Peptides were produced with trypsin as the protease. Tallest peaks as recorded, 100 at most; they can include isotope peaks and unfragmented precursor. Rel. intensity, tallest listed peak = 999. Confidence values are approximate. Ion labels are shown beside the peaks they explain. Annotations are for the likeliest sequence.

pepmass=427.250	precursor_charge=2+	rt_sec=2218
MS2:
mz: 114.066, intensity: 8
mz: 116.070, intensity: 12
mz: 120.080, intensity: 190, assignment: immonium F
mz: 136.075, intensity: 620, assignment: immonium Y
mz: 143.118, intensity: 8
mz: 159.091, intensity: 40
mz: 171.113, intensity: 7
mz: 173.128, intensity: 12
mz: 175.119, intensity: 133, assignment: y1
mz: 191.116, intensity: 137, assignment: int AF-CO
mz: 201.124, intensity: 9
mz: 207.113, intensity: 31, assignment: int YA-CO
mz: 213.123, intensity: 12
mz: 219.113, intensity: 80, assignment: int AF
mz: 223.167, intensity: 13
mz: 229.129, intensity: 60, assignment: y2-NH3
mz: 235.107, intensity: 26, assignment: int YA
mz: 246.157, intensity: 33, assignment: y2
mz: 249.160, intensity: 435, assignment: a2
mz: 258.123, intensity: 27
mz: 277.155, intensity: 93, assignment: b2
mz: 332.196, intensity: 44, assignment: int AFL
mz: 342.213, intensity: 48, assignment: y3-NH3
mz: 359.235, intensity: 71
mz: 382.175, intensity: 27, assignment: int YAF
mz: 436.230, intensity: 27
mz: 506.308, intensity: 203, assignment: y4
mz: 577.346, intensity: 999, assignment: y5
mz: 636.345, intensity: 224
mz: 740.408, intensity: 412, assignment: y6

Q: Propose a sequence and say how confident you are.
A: LYAFLAR
Reliability: 99%

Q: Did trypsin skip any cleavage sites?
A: No missed sites.